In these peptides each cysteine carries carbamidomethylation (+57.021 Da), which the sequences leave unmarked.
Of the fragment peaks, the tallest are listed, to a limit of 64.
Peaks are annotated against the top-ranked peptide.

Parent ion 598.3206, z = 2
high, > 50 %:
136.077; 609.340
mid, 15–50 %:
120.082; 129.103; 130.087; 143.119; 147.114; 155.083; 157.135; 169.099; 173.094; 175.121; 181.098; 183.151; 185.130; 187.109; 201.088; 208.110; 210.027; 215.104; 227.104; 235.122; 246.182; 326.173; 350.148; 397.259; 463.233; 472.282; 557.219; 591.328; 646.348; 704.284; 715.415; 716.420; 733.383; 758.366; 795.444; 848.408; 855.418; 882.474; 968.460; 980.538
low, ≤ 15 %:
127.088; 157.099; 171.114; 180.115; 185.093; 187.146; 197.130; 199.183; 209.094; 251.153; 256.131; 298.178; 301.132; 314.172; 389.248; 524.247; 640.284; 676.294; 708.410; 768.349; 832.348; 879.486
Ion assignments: 147.114 = y1 | 397.259 = y3 | 609.340 = y5 | 708.410 = y6 | 795.444 = y7 | 882.474 = y8 | 215.104 = b2 | 314.172 = b3 | 129.103 = y1-H2O | 130.087 = y1-NH3 | 591.328 = y5-H2O | 187.109 = a2 | 350.148 = int. PDH | 463.233 = int. PDHL
Putative peptide: VDVSSVPDHLK (high, 99%)
Modified residues: none; Chemical formula: C52H86N14O18; Error: +1.8 ppm; Measured neutral mass: 1194.627 Da; Order not fixed by the main ion series: V1-D2, P7-D8, H9-L10

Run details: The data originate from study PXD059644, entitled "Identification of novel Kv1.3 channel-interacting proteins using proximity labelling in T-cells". The analysed material came from Homo sapiens. Experimental condition: strain: Jurkat clone E6-1; material: cells; medium: RPMI-1640 with 10% FBS. The enzyme used for digestion was trypsin. Acquisition instrument: Q Exactive. Fragment peaks have been charge-reduced to 1+ wherever their charge could be determined.